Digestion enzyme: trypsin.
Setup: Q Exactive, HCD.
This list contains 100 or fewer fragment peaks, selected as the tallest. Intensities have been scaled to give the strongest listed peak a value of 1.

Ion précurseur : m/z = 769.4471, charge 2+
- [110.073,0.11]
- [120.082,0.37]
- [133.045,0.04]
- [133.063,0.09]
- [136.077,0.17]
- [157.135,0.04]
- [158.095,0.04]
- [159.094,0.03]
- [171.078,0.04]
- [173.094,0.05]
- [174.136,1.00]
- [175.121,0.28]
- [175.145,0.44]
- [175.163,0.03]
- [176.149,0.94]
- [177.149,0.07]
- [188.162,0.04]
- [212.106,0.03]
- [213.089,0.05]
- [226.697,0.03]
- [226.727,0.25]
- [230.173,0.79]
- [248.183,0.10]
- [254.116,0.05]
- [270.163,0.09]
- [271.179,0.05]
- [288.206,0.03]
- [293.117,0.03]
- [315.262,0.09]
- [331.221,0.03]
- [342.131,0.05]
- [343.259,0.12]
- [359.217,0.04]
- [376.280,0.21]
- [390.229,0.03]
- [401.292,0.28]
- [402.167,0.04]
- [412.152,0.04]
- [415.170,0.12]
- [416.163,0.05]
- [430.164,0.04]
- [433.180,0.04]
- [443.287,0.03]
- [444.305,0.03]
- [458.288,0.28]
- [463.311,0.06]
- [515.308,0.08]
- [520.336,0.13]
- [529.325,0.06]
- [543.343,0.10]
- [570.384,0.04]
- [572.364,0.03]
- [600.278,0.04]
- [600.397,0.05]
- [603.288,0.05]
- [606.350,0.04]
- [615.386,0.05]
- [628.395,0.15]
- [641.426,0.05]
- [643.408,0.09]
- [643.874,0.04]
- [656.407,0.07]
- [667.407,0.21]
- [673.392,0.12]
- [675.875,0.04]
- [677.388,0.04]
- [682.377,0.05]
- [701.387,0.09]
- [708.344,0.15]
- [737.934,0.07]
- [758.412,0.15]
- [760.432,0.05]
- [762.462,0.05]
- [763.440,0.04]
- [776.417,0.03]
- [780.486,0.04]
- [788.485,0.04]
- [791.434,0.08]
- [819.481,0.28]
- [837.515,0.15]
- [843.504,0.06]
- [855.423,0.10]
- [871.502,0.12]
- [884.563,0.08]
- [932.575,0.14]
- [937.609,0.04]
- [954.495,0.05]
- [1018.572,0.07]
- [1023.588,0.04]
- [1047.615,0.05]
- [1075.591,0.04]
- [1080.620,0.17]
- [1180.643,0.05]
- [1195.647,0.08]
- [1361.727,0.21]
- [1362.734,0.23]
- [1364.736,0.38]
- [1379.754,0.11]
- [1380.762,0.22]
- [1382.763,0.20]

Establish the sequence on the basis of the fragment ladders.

The uncharged mass of the precursor at m/z 769.4471 (2+) is 1536.880 Da.

y fragments, read from the C-terminus, starting with one water and one proton (19.018):
y1 376.280: +357.262 = K(+229.16)
y2 463.311: +87.031 = S
y3 520.336: +57.025 = G
y4 667.407: +147.071 = F
y5 780.486: +113.079 = L/I
y6 837.515: +57.029 = G
y7 1023.588: +186.073 = W
y8 1080.620: +57.032 = G
y9 1195.647: +115.027 = a mass that would fit D
The last y ion falls 342.24 short of MH+, which corresponds to L/I with the terminal +229.16

Here is the b series, read from the N-terminus and starting from a proton (1.007):
b1 343.259: +342.252 = L/I with the terminal +229.16
b2 458.288: +115.029 = a mass that would fit D
b3 515.308: +57.020 = G
b4 701.387: +186.079 = W
b5 758.412: +57.025 = G
b6 871.502: +113.090 = L/I
b7 1018.572: +147.070 = F
b8 1075.591: +57.019 = G
From the final b ion to the full peptide (MH+, water subtracted): 444.29 = a gap that fits K(+229.16) + S (order open)

From these steps alone: [TMT6plex]-L[gap 115.029]GWGLFGSK[TMT6plex]. L stands for leucine or isoleucine, which have the same mass.

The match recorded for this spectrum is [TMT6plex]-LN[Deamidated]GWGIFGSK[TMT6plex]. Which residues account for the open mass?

115.029 Da is N[Deamidated], whose residues add up to 115.027.
Its calculated mass is 1536.871 Da, and the precursor gives 1536.880.

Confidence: 90%
Peak annotations: 120.082 imm F, 159.094 imm W, 230.173 whole tag, 315.262 a1, 343.259 b1, 376.280 y1, 416.163 internal N[Deamidated]GWG, 458.288 b2, 463.311 y2, 515.308 b3, 520.336 y3, 667.407 y4, 673.392 a4, 701.387 b4, 758.412 b5, 780.486 y5, 837.515 y6, 843.504 a6, 871.502 b6, 1018.572 b7, 1023.588 y7, 1075.591 b8, 1080.620 y8, 1195.647 y9